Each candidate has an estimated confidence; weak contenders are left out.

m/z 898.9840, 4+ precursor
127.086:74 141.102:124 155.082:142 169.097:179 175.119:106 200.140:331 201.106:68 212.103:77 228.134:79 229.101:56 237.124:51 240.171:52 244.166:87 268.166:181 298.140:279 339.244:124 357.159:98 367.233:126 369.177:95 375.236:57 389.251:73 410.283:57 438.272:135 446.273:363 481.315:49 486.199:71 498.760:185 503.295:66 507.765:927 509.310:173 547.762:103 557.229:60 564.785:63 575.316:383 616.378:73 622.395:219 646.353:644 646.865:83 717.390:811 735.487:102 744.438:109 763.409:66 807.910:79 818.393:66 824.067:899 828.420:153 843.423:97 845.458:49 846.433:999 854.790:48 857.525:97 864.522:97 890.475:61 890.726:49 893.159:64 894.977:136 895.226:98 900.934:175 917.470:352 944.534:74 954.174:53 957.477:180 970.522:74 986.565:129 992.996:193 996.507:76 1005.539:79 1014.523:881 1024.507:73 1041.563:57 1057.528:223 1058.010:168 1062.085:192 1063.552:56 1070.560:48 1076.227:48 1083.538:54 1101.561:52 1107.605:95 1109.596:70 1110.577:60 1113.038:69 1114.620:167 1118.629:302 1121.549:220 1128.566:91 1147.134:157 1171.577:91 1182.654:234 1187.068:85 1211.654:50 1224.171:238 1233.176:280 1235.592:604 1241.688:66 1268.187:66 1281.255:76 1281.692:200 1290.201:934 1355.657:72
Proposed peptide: GPIVAAILEKDNAVEDFRALIGATNPAEAAEGTIR - secure
PTMs: none
Theoretical neutral mass: 3591.8897 Da
Precursor error: +4.8 ppm
Matched intensity: 62%
Bond coverage: 24 of 34
Source protein: Nucleoside diphosphate kinase (ndk, F0RH61)
Location: 70-104
Order not fixed by the main ion series: G1-P2, L8-E9, K10-A13, E15-A19, T33-I34
Interpreted peaks:
175.119	y1 +R
389.251	y3 +TI
446.273	y4 +G
575.316	y5 +E
646.353	y6 +A
717.390	y7 +A
846.433	y8 +E
917.470	y9 +A
1014.523	y10 +P
507.765	y10^2+
1128.566	y11 +N
564.785	y11^2+
1101.561	y21^2+
1076.227	y31^3+
155.082	b2 +GP
268.166	b3 +I
367.233	b4 +V
438.272	b5 +A
509.310	b6 +A
622.395	b7 +I
864.522	b9 +LE
646.865	b13^2+
1005.539	b19^2+
1062.085	b20^2+ +L
1118.629	b21^2+ +I
1147.134	b22^2+ +G
1182.654	b23^2+ +A
1233.176	b24^2+ +T
1290.201	b25^2+ +N
828.420	y8-H2O
996.507	y10-H2O
498.760	y10-H2O^2+
970.522	y19-H2O^2+
1224.171	b24-H2O^2+
1281.692	b25-NH3^2+
127.086	a2
240.171	a3
481.315	a6
141.102	int PA-CO
169.097	int PA
212.103	int NP
298.140	int PAE
369.177	int PAEA

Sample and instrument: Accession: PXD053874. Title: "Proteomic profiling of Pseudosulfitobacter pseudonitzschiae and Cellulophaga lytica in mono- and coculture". Species listed for the study: Cellulophaga lytica and Pseudosulfitobacter pseudonitzschiae. Conditions of this sample: material: cells from agar colonies; medium: RMAR agar (1.2% agar). The sample was digested using trypsin. Tandem mass spectra were obtained on Orbitrap Exploris 480 by means of HCD fragmentation.